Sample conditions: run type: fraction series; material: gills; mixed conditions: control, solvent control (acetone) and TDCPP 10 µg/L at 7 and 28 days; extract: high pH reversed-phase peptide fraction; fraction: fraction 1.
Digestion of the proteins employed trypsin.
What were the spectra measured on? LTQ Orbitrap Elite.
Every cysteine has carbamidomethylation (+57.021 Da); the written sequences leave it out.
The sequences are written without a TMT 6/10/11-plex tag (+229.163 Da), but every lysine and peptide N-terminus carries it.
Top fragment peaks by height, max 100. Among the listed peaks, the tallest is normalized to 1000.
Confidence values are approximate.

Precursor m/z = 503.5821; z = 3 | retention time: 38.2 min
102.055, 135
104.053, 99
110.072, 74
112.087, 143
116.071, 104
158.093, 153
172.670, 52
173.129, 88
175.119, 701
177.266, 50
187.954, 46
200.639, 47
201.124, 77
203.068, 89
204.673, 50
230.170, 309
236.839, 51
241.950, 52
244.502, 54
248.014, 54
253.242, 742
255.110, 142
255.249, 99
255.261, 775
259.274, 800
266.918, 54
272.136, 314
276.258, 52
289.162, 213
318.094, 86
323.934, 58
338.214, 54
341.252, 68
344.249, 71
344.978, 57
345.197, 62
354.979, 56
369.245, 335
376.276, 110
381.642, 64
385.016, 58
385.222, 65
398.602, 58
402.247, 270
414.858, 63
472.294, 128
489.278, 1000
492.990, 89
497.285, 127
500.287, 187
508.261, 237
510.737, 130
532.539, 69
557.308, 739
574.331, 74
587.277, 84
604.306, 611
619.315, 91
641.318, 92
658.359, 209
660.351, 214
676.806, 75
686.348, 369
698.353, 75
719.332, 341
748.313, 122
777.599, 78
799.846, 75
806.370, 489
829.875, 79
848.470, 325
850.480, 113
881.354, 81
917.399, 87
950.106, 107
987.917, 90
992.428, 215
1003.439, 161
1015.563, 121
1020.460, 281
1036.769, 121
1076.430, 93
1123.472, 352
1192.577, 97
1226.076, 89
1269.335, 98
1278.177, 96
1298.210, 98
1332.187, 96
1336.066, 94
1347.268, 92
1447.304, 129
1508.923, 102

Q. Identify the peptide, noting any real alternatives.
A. RMGESDDSLNR
Confidence: 99%

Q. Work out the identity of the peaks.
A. 175.12: y1, 289.16: y2, 402.25: y3, 489.28: y4, 604.31: y5, 719.33: y6, 806.37: y7, 992.43: y9, 1123.47: y10, 574.33: b3, 1020.46: b7, 510.74: b7++, 158.09: y1-NH3, 272.14: y2-NH3, 385.22: y3-NH3, 587.28: y5-NH3, 917.40: y8-H2O, 500.29: b2-NH3, 557.31: b3-NH3, 686.35: b4-NH3, 1003.44: b7-NH3, 173.13: int. SL-CO, 201.12: int. SL, 203.07: int. SD, 318.09: int. SDD, 102.06: immonium E, 104.05: immonium M, 112.09: immonium R-NH3, 230.17: intact tag

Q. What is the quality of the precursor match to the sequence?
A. The mass error is -0.5 ppm, as the calculated m/z is 503.5823.

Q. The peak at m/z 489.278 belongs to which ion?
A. You are looking at y4 at m/z 489.278, which corresponds to the last 4 residues (SLNR), charge 1+.

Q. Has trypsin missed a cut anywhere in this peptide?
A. Number missed: 1, directly after R1.

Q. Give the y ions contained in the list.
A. y1, y2, y3, y4, y5, y6, y7, y9 and y10.